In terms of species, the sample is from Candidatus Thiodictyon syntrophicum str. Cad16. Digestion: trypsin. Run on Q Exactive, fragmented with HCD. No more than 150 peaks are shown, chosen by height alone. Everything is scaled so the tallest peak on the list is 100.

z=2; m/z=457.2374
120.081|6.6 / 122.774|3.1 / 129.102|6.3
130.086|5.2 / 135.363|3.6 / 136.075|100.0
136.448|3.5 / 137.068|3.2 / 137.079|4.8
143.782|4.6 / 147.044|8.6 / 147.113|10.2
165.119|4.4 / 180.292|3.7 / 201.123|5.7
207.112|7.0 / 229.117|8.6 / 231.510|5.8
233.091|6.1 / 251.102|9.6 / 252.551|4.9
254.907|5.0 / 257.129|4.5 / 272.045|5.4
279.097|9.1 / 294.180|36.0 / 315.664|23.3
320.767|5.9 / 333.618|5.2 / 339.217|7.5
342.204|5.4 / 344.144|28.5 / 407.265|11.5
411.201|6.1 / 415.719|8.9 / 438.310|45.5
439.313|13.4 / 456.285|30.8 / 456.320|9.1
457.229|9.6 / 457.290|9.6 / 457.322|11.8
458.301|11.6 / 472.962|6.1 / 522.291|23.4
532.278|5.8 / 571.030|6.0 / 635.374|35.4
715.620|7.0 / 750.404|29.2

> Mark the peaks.
147.113 y1 +K, 294.180 y2 +F, 407.265 y3 +L, 522.291 y4 +D, 635.374 y5 +I, 750.404 y6 +D, 279.097 b2 +YD, 129.102 y1-H2O, 130.086 y1-NH3, 251.102 a2, 201.123 int(DI-CO), 229.117 int(DI), 342.204 int(IDL), 344.144 int(DID), 457.229 int(DIDL), 120.081 imm(F), 136.075 imm(Y), 137.079 imm(Y) M+1

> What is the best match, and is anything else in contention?
YDIDLFK 99%